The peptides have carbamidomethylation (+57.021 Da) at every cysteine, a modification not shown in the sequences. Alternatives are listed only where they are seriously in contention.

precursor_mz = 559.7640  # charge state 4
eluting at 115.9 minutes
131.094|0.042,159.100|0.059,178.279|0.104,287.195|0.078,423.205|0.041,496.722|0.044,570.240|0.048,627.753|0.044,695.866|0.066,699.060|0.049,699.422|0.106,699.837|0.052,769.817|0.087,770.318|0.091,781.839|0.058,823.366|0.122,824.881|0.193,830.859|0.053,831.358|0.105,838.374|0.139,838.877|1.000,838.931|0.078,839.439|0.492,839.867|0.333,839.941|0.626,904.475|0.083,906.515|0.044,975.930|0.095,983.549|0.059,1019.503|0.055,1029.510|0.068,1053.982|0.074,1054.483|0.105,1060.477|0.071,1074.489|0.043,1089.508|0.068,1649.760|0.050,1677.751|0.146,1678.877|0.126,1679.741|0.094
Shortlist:
1. NIMIPIFHDM[Oxidation]M[Oxidation]DWEQRK, probability 0.90
PTMs: oxidation on M10 and oxidation on M11
Calculated mass: 2235.0275 Da
Precursor error: -0.3 ppm
Matched intensity: 17%
Bonds covered: 7 of 16
From protein: Dedicator of cytokinesis protein 3 (Dock3, Q8CIQ7)
Location: 1109-1125
Protein's organism: Mus musculus
Precursor neutral mass: 2235.027 Da
Residues the ladder does not order: N1-I6, F7-H8, D12-Q15
Ions assigned: 131.094 [z1]; 287.195 [z2]; 423.205 [z6²⁺]; 496.722 [z7²⁺]; 570.240 [z8²⁺]; 627.753 [z9²⁺]; 699.422 [c6]; 769.817 [z11²⁺]; 770.318 [z11²⁺+i]; 975.930 [c15²⁺]; 983.549 [c8]; 1053.982 [c16²⁺]; 1054.483 [c16²⁺+i]

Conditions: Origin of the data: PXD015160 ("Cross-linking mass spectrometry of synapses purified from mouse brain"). The sample was obtained from Mus musculus. Cross-linking mass spectrometry of mouse hippocampal synaptosomes cross-linked with DSSO to map synaptic protein complexes. Three biologically independent replicates were analysed, each fractionated by strong cation exchange. Experimental condition: material: hippocampal synaptosomes; treatment: DSSO cross-linking. The peptides come from proteins digested with trypsin. Recorded with ETD fragmentation (instrument: LTQ Orbitrap).